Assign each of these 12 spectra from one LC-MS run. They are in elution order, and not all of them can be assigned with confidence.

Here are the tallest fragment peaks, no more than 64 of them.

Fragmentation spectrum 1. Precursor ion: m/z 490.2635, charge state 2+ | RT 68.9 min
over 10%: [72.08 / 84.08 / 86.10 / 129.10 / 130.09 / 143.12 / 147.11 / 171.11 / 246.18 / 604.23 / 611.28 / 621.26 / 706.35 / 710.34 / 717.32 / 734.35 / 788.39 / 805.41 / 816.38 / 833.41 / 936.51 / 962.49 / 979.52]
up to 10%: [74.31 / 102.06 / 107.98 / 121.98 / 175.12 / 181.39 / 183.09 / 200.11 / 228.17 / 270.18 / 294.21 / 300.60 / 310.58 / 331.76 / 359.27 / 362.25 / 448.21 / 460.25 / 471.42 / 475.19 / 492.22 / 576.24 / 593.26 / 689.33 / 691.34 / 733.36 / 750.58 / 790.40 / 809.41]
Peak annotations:
y1: 147.11
y2: 246.18
y3: 359.27
b1: 200.11
b3: 492.22
b4: 621.26
b5: 734.35
b6: 833.41
y1-18: 129.10
y1-17: 130.09
y2-18: 228.17
b3-17: 475.19
b4-17: 604.23
b5-17: 717.32
b6-17: 816.38
a5: 706.35
prec: 979.52
Imm-V: 72.08
Imm-K-17: 84.08
Imm-L/I: 86.10
Imm-E: 102.06
Candidate sequences: {"(+43.01)-RYEEIVK": 0.90}
Elemental formula: C43H70N12O14
Calculated mass: 978.5134 Da
Cleavages seen: 5 of 6

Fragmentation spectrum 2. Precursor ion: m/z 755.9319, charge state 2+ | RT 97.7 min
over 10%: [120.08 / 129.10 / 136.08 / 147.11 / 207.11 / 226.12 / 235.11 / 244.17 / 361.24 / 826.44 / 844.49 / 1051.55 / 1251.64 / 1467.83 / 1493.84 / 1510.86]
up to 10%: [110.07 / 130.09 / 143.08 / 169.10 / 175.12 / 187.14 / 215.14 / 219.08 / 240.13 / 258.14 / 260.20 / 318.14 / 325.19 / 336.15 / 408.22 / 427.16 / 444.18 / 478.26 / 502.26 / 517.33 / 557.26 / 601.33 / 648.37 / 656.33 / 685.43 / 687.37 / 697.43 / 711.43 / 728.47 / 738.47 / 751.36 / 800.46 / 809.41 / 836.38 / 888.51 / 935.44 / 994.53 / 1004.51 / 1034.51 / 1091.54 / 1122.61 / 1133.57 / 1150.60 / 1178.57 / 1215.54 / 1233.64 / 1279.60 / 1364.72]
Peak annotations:
y1: 147.11
y2: 260.20
y3: 361.24
y5: 517.33
y7: 685.43
b3: 444.18
b4: 557.26
b5: 656.33
b7: 826.44
b9: 994.53
b10: 1051.55
b11: 1150.60
y1-18: 129.10
y1-17: 130.09
b3-17: 427.16
b7-17: 809.41
b10-17: 1034.51
b12-18: 1233.64
prec: 1510.86
internal PAG: 226.12
internal APA: 240.13
internal GVT: 258.14
internal PAGV: 325.19
Candidate sequences: {"(+43.01)-REDLVVAPAGVTLK": 0.75}

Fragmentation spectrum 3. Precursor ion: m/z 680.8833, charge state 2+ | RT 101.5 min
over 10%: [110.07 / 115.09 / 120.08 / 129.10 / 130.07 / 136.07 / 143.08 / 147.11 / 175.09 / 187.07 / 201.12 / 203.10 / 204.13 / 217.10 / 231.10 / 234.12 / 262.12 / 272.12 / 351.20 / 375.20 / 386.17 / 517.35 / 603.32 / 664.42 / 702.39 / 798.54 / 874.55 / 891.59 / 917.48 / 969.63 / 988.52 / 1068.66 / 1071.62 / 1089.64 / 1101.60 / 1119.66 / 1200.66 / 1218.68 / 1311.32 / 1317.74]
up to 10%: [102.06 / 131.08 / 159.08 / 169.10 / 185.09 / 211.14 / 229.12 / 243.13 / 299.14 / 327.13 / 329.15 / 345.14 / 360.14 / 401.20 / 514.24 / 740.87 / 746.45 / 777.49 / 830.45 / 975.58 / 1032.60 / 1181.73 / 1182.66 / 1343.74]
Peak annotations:
y1: 147.11
y4: 517.35
y5: 664.42
y6: 777.49
y7: 874.55
y8: 975.58
y10: 1089.64
y11: 1218.68
b1: 143.08
b2: 272.12
b3: 329.15
b4: 386.17
y1-18: 129.10
y10-18: 1071.62
y11-18: 1200.66
a1: 115.09
internal EGGT: 345.14
Imm-E: 102.06
Imm-F: 120.08
Candidate sequences: {"(+43.01)-VEGGTPLFTLRK": 0.85}
Elemental formula: C61H101N17O18
Calculated mass: 1359.7510 Da
Cleavages seen: 9 of 11
Protein match: Dihydrolipoyllysine-residue succinyltransferase component of 2-oxoglutarate dehydrogenase complex, mitochondrial (Dlst, Q01205)

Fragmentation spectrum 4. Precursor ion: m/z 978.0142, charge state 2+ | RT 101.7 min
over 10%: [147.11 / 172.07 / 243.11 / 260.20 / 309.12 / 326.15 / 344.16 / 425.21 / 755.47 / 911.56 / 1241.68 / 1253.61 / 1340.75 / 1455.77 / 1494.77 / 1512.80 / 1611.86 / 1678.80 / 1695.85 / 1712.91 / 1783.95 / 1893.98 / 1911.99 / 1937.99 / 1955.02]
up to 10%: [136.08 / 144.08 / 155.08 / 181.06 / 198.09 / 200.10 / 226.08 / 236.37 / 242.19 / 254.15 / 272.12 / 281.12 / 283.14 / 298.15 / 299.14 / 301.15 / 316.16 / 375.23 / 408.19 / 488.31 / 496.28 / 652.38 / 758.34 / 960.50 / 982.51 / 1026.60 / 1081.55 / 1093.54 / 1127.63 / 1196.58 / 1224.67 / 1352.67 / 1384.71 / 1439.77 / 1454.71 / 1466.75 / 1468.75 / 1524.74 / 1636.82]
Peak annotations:
y1: 147.11
y2: 260.20
y3: 375.23
y4: 488.31
y7: 755.47
y8: 911.56
y9: 1026.60
y10: 1127.63
y11: 1241.68
y12: 1340.75
y13: 1455.77
y14: 1512.80
y15: 1611.86
y16: 1712.91
y17: 1783.95
b1: 172.07
b2: 243.11
b3: 344.16
b16: 1695.85
y2-18: 242.19
y11-17: 1224.67
y14-18: 1494.77
b2-17: 226.08
b3-18: 326.15
b4-18: 425.21
b16-17: 1678.80
a1: 144.08
a3: 316.16
prec: 1955.02
internal PG: 155.08
internal VGD: 272.12
Candidate sequences: {"(+43.01)-QATVGDVNTDRPGLLDLK": 0.90}
Elemental formula: C82H139N25O30
Calculated mass: 1954.0120 Da
Cleavages seen: 15 of 17

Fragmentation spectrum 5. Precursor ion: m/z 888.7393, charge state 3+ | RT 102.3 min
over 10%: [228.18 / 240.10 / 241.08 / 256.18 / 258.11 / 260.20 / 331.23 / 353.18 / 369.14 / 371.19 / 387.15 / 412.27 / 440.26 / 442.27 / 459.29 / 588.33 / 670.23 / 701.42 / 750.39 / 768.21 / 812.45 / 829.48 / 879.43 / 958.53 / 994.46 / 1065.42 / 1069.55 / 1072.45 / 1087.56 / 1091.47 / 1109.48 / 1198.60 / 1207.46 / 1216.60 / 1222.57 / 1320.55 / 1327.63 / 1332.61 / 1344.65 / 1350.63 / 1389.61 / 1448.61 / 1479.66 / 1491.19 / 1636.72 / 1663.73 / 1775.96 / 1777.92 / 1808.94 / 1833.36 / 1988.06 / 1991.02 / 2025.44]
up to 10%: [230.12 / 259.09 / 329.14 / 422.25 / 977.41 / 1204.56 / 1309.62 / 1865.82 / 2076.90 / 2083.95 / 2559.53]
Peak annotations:
y2: 260.20
y3: 331.23
y4: 459.29
y5: 588.33
y6: 701.42
y7: 829.48
y8: 958.53
y9: 1087.56
y10: 1216.60
y11: 1344.65
b2: 256.18
b4: 440.26
b9: 977.41
b11: 1207.46
b12: 1320.55
b13: 1448.61
y7-17: 812.45
y9-18: 1069.55
y10-18: 1198.60
y11-17: 1327.63
b4-18: 422.25
b8-98: 750.39
b9-98: 879.43
b10-98: 994.46
b11-98: 1109.48
b12-98: 1222.57
b13-98: 1350.63
b17-98: 1865.82
a2: 228.18
a4: 412.27
internal QE-28: 230.12
internal QE-18: 240.10
internal EE-18: 241.08
internal QE: 258.11
internal EE: 259.09
internal EQA: 329.14
internal LQE-18: 353.18
internal QEE-18: 369.14
internal LQE: 371.19
internal QEE: 387.15
Candidate sequences: {"RVPSPGS(+79.97)SEDDLQEEEQLEQAIK": 0.65, "RVPSPGSS(+79.97)EDDLQEEEQLEQAIK": 0.25}
Protein match: Secretogranin-2 (Scg2, P10362)

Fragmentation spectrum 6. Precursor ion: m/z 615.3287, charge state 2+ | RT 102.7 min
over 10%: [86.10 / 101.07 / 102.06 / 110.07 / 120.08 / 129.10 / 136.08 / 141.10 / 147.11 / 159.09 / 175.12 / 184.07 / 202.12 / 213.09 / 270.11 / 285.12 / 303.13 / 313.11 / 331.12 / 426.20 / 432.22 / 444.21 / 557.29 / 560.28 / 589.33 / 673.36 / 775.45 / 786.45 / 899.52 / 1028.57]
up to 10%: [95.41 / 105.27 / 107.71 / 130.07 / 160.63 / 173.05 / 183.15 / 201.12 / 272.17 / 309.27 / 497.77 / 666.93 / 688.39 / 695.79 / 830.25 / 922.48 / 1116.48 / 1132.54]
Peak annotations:
y1: 175.12
y3: 432.22
y4: 560.28
y5: 673.36
y6: 786.45
y7: 899.52
y8: 1028.57
b3: 331.12
b4: 444.21
b5: 557.29
b2-18: 184.07
b3-18: 313.11
b4-18: 426.20
a3: 303.13
Imm-L/I: 86.10
Imm-Q: 101.07
Imm-E: 102.06
Candidate sequences: {"(+43.01)-GTELLLQQER": 0.85}
Elemental formula: C51H88N16O19
Calculated mass: 1228.6412 Da
Cleavages seen: 7 of 9
Protein match: Leucyl-cystinyl aminopeptidase (Lnpep, P97629)

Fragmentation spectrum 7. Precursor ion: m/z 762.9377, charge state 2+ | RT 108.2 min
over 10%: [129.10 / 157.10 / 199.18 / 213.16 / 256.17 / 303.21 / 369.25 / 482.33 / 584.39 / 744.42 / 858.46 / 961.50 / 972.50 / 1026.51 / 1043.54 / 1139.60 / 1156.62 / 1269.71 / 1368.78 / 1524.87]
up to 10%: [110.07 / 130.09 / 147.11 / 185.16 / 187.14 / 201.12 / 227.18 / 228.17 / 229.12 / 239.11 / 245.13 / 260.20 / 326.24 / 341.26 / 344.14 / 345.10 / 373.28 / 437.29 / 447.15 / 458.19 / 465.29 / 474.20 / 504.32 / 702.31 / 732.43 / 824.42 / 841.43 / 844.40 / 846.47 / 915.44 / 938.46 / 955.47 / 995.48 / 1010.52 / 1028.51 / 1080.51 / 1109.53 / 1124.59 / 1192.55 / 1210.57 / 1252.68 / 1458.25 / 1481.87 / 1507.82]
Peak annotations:
y1: 147.11
y2: 303.21
y5: 584.39
y6: 744.42
y7: 858.46
y8: 972.50
y9: 1043.54
y10: 1156.62
y11: 1269.71
y12: 1368.78
b1: 157.10
b2: 256.17
b3: 369.25
b4: 482.33
y1-17: 130.09
y7-17: 841.43
y8-17: 955.47
y9-17: 1026.51
y10-17: 1139.60
y11-17: 1252.68
a1: 129.10
a2: 228.17
a3: 341.26
prec: 1524.87
internal VI-28: 185.16
internal IL-28: 199.18
internal VI: 213.16
internal IL: 227.18
internal VIL: 326.24
Candidate sequences: {"(+43.01)-LVILANNC(+57.02)PALRK": 0.90}
Elemental formula: C66H117N21O18S
Calculated mass: 1523.8606 Da
Cleavages seen: 10 of 12

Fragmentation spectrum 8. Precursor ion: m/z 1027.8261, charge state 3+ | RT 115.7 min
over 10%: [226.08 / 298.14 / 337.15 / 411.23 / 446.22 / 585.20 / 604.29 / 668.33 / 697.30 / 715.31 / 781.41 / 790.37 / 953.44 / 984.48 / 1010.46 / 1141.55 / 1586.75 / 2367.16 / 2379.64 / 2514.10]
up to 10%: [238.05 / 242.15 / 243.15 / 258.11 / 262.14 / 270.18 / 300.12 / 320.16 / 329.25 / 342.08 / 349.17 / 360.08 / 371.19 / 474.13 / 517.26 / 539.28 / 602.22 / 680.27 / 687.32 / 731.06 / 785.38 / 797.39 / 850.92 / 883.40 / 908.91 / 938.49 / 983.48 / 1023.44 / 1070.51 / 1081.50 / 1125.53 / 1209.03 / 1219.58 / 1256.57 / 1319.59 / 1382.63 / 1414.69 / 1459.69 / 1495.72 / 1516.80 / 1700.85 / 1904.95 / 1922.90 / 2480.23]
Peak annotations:
y2: 262.14
y3: 349.17
y4: 446.22
y5: 517.26
y6: 604.29
y7: 790.37
y8: 953.44
y9: 1081.50
y11: 1319.59
y14: 1586.75
y21: 2367.16
y22: 2480.23
b3: 360.08
b4: 474.13
b5: 602.22
b6: 715.31
b8: 883.40
b10: 1125.53
b12: 1382.63
b13: 1495.72
y12-18: 1414.69
y14-17^2: 785.38
b3-18: 342.08
b5-17: 585.20
b6-18: 697.30
b26-17^2: 1459.69
a6: 687.32
internal LQ: 242.15
internal NK: 243.15
internal QE: 258.11
internal PAE: 298.14
internal PSD: 300.12
internal ELQ: 371.19
internal LPAE: 411.23
internal PAELQ: 539.28
internal PAELQE: 668.33
Candidate sequences: {"C(+39.99)SENKLPAELQELPGLTHQYWSAPSDK": 0.70}

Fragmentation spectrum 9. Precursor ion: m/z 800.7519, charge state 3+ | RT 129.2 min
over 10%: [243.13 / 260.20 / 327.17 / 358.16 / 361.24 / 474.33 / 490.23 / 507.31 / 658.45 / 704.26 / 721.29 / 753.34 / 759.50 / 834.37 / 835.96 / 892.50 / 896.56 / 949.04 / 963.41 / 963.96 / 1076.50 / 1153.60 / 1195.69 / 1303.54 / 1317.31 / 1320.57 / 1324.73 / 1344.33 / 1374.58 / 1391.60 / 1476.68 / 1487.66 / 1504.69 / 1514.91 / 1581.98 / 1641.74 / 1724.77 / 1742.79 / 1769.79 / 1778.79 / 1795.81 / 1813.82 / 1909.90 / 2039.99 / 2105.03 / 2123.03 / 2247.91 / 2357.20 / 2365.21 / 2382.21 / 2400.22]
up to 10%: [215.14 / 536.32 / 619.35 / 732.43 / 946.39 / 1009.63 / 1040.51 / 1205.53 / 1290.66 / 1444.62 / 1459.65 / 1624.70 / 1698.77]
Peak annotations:
y2: 260.20
y3: 361.24
y4: 474.33
y6: 658.45
y7: 759.50
y8: 896.56
y9: 1009.63
y11: 1195.69
y12: 1324.73
b5: 721.29
b6: 834.37
b7: 963.41
b8: 1076.50
b9: 1205.53
b10: 1320.57
b11: 1391.60
b12: 1504.69
b13: 1641.74
b14: 1742.79
b15: 1813.82
b16^2: 963.96
b17: 2039.99
b5-17: 704.26
b7-17: 946.39
b10-17: 1303.54
b11-17: 1374.58
b12-17: 1487.66
b13-17: 1624.70
b14-18: 1724.77
b15-18: 1795.81
b16-17: 1909.90
b18-18: 2123.03
internal LT: 215.14
internal LE: 243.13
internal EDL: 358.16
Candidate sequences: {"(+43.01)-RYNEDLELEDAIHTAILTLK": 0.70}

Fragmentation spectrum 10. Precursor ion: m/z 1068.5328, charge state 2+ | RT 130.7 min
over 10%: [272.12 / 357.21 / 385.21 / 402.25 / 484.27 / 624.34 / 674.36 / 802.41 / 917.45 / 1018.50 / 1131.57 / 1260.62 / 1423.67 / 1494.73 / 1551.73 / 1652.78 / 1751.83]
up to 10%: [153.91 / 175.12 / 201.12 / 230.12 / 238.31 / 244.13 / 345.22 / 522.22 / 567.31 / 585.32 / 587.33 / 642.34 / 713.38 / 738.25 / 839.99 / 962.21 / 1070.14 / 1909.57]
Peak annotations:
y1: 175.12
y3: 345.22
y4: 402.25
y7: 587.33
y8: 674.36
y9: 802.41
y10: 917.45
y11: 1018.50
y12: 1131.57
y13: 1260.62
y14: 1423.67
y15: 1494.73
y16: 1551.73
y17: 1652.78
y18: 1751.83
b2: 272.12
b3: 385.21
b4: 484.27
b5: 585.32
b6: 642.34
b7: 713.38
b5-18: 567.31
b6-18: 624.34
a2: 244.13
a3: 357.21
internal VT: 201.12
internal TGA: 230.12
Candidate sequences: {"(+43.01)-DLLVTGAYEITDQSGGAGGLR": 0.80}

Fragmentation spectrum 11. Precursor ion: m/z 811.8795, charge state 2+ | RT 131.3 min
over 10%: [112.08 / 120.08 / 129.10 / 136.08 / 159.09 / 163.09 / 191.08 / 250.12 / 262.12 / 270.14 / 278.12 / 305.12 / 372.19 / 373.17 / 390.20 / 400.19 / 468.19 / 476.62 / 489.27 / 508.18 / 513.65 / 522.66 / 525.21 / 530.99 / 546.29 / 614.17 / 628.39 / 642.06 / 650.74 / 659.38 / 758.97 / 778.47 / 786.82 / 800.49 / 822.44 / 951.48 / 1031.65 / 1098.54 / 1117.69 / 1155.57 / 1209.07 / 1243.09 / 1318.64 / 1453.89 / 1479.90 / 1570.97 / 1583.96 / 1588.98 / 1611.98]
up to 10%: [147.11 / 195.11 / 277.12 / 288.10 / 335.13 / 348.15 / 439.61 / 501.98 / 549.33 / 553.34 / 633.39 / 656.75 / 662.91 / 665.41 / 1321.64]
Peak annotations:
y1: 147.11
y3: 390.20
y4: 489.27
y5: 546.29
y6: 659.38
y7: 822.44
y8: 951.48
y9: 1098.54
y10: 1155.57
y11: 1318.64
b1: 191.08
b2: 305.12
b3: 468.19
b4: 525.21
y1-18: 129.10
y3-18: 372.19
y3-17: 373.17
b2-17: 288.10
b4-17: 508.18
a1: 163.09
internal NY-28: 250.12
internal FE: 277.12
internal NY: 278.12
internal NYG: 335.13
Imm-F: 120.08
Imm-Y: 136.08
Candidate sequences: {"(+43.01)-FNYGFEYLGVQDK": 0.85}
Elemental formula: C76H103N17O23
Calculated mass: 1621.7413 Da
Cleavages seen: 11 of 12

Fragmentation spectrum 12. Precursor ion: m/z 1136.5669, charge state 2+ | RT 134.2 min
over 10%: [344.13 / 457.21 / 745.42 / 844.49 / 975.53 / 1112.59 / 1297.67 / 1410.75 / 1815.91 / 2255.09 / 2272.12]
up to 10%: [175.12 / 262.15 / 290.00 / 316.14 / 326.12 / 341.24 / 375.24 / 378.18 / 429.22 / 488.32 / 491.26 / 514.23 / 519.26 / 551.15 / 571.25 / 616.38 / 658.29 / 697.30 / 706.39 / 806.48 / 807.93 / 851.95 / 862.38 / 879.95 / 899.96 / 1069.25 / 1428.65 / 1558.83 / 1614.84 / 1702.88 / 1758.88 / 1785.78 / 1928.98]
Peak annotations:
y1: 175.12
y2: 262.15
y3: 375.24
y4: 488.32
y5: 616.38
y6: 745.42
y7: 844.49
y8: 975.53
y9: 1112.59
y11: 1297.67
y12: 1410.75
y14: 1614.84
y14^2: 807.93
y16: 1758.88
y16^2: 879.95
y17: 1815.91
y18: 1928.98
b3: 344.13
b4: 457.21
b5: 514.23
b6: 571.25
b7: 658.29
b9: 862.38
b14: 1428.65
b3-18: 326.12
b8-18: 697.30
a3: 316.14
a4: 429.22
prec: 2272.12
Candidate sequences: {"C(+39.99)TVIGGSGFLGQHMVEQLLSR": 0.70}

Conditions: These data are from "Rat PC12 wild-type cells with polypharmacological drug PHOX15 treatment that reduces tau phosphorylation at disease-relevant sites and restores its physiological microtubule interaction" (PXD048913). Organism of origin: Rattus norvegicus. Peptides were generated by digestion with trypsin. Analysis was carried out on Q Exactive.